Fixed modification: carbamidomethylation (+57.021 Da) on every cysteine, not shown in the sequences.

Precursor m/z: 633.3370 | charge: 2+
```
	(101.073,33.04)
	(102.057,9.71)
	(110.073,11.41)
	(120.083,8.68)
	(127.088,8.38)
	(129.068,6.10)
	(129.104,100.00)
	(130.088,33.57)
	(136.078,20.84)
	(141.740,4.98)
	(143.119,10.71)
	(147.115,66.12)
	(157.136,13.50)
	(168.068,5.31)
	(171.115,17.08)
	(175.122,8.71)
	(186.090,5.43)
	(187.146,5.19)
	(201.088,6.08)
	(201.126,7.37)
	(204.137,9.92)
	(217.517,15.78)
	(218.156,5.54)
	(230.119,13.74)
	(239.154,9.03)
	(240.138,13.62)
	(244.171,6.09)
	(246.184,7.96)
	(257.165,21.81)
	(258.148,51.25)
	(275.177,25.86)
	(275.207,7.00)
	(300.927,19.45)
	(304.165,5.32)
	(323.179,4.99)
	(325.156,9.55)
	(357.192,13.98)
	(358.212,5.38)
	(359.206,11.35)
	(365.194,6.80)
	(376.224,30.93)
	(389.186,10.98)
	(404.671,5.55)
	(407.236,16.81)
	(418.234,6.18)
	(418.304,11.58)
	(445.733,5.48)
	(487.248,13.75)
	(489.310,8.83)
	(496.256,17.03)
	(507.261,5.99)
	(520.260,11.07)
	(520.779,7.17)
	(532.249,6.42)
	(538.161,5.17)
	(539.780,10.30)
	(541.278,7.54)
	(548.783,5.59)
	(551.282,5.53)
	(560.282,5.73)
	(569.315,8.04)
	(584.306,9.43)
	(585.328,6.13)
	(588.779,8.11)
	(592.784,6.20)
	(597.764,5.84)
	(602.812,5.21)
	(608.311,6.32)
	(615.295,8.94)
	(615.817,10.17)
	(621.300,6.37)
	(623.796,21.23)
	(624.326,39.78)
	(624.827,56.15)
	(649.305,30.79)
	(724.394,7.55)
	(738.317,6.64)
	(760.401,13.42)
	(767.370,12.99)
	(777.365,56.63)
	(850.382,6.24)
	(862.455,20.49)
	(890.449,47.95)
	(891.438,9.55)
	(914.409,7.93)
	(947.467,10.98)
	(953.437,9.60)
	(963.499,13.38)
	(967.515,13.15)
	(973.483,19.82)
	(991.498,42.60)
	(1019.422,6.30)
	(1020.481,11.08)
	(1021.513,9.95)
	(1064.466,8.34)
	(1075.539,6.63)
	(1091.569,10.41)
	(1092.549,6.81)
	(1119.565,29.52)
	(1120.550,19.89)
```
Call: RAEYEQLTQK [99%]
Modifications: none
Calculated mass: 1264.6412 Da
Mass error: +14.4 ppm
Intensity explained: 60%
Bonds covered: 7 of 9
Source protein: Chromosome partition protein Smc (smc, A0A2X0QQ28)
Taxon: Brochothrix thermosphacta
Precursor neutral mass: 1264.659 Da
Fragment annotation: 101.073 (imm(Q)), 102.057 (imm(E)), 129.104 (y1-H2O), 130.088 (y1-NH3), 136.078 (imm(Y)), 147.115 (y1), 201.088 (int. AE), 230.119 (int. TQ), 257.165 (y2-H2O), 258.148 (y2-NH3), 275.177 (y2), 325.156 (b5 2+), 357.192 (b3), 358.212 (y3-H2O), 365.194 (y6-NH3 2+), 376.224 (y3), 389.186 (b6 2+), 487.248 (b8-H2O 2+), 489.310 (y4), 496.256 (b8 2+), 520.260 (b4), 551.282 (b9-H2O 2+), 560.282 (b9 2+), 624.326 (precursor-H2O 2+), 624.827 (precursor-NH3 2+), 649.305 (b5), 777.365 (b6), 862.455 (a7), 890.449 (b7), 963.499 (a8), 973.483 (b8-H2O), 991.498 (b8), 1091.569 (a9), 1119.565 (b9)

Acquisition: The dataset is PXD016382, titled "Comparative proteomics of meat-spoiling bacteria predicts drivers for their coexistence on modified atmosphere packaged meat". Sample conditions: material: bacterial cells; medium: meat simulation medium; time: exponential growth phase. Proteins were cut into peptides with trypsin. Instrument: Q Exactive HF-X; fragmentation: HCD.